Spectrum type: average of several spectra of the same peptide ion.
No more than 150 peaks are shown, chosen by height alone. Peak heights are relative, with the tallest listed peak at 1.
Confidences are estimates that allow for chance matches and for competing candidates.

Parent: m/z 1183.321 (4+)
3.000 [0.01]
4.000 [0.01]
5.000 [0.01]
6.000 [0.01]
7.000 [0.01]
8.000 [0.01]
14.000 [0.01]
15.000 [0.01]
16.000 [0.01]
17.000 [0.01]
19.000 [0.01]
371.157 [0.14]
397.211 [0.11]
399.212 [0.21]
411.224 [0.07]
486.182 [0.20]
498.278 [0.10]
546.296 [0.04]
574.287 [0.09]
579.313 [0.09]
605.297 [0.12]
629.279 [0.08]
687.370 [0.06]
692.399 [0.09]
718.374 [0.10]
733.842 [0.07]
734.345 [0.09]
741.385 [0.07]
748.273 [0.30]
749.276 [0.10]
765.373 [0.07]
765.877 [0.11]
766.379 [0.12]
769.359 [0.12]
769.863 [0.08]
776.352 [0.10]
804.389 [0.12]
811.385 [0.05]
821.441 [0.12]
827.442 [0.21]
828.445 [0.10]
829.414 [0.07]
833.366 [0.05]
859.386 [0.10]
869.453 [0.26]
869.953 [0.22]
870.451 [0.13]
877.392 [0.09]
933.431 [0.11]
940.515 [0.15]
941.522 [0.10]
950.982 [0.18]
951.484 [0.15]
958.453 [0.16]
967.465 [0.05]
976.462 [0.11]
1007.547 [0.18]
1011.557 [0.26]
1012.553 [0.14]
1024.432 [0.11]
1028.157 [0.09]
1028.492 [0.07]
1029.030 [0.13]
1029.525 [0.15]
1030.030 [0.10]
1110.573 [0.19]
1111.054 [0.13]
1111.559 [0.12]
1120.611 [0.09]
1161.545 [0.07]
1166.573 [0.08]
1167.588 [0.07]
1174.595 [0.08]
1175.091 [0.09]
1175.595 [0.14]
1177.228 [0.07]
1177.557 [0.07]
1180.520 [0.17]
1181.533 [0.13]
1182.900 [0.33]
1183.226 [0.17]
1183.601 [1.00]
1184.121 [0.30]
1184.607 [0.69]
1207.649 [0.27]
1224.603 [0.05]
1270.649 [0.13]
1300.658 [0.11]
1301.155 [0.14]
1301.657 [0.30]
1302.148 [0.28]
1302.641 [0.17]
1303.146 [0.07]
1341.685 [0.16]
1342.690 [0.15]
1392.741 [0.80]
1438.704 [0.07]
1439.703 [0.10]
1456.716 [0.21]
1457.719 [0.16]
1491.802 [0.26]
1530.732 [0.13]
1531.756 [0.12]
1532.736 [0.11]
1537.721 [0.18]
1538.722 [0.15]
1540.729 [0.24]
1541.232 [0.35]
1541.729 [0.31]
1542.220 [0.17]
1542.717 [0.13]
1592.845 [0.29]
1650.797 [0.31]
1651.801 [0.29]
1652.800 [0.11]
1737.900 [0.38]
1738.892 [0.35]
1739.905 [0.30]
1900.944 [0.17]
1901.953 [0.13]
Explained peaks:
399.21	y3
498.28	y4
827.44	y7
940.52	y8
1011.56	y9
1270.65	y11
1341.69	y12
1456.72	y13
1737.90	y16
869.45	y16²⁺
1900.94	y17
950.98	y17²⁺
1029.03	y19²⁺
1110.57	y20²⁺
1224.60	y22²⁺
1540.73	y28²⁺
804.39	b7
933.43	b8
733.84	b12²⁺
1537.72	b13
769.36	b13²⁺
1650.80	b14
1438.70	y13-H2O
1439.70	y13-NH3
1531.76	y28-H2O²⁺
371.16	internal PSAD
397.21	internal PAID
411.22	internal EAIP
486.18	internal PSADD
734.35	b12²⁺+i
769.86	b13²⁺+i
828.45	y7+i
869.95	y16²⁺+i
870.45	y16²⁺+2i
941.52	y8+i
951.48	y17²⁺+i
1012.55	y9+i
1029.53	y19²⁺+i
1030.03	y19²⁺+2i
1342.69	y12+i
1457.72	y13+i
1538.72	b13+i
1541.23	y28²⁺+i
1541.73	y28²⁺+2i
1542.22	y28²⁺+3i
1651.80	b14+i
1652.80	b14+2i
1738.89	y16+i
1739.91	y16+2i
1901.95	y17+i
Rank 1: VNFDSQLEKFEEAIPSADDFDLYGVYPAIDAC(+57.02)VALSELVHSR (good)
Calculated mass: 4729.2534 Da
Share of listed intensity explained: 47%
Backbone bonds with an ion: 18 of 41
Protein: Uncharacterized protein YjaG (yjaG, P32680)
Order taken from the database: V1-L7, K9-E12, P15-F20, D21-L22, G24-V25, P27-I29, C32-V33, S36-L38, H40-R42

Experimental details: The sample comes from Escherichia coli. The method of fragmentation was HCD.